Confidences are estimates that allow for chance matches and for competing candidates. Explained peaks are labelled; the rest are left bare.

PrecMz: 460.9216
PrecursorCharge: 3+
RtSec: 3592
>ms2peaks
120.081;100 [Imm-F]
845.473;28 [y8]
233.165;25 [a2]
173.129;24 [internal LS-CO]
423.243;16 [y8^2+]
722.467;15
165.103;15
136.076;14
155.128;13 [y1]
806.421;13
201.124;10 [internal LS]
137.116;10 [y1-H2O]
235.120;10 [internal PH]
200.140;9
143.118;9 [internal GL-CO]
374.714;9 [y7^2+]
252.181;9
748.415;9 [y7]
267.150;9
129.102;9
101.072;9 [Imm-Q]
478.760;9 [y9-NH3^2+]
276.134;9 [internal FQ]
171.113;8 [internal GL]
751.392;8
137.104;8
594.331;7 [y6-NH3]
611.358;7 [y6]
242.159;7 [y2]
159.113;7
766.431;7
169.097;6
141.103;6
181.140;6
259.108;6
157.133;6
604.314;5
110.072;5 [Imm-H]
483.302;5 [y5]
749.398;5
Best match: LFFQPHQAGLSK[Label:13C(6)15N(2)] (very high)
Mods: a heavy SILAC label on K12
Theoretical neutral mass: 1379.7441 Da
Precursor error: -0.8 ppm
Explained intensity: 67%
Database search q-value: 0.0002
Source protein: Ubiquitin-like modifier-activating enzyme 5 (UBA5, Q9GZZ9)
Measured neutral mass: 1379.743 Da
Residues the ladder does not order: L1-Q4, A8-L10

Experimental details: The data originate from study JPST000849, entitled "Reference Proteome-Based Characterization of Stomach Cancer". Species: Homo sapiens. Sample conditions: strain: SNU-1; material: cells; health: stomach cancer; fraction: fraction 7. The peptides result from digestion with trypsin. Setup: Q Exactive, HCD.